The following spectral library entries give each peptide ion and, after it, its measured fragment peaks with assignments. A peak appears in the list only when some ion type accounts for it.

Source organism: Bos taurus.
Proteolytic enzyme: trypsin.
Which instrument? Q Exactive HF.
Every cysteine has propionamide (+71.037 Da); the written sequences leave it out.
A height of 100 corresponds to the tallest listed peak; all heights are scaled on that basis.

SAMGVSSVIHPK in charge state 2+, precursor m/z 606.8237
> (84.081 10) [imm K-NH3]
> (86.097 26) [imm L/I]
> (104.053 78) [imm M]
> (110.071 24) [imm H]
> (129.102 14) [y1-H2O]
> (131.081 24) [a2]
> (147.112 13) [y1]
> (159.077 27) [b2]
> (189.069 27) [MG internal]
> (235.117 13) [HP internal]
> (244.164 41) [y2]
> (329.127 10) [b4-H2O]
> (347.138 32) [b4]
> (381.225 21) [y3]
> (418.209 15) [a5]
> (446.206 10) [b5]
> (527.789 15) [y10^2+]
> (767.442 100) [y7]
> (866.508 13) [y8]
> (923.527 55) [y9]
Conf.: firm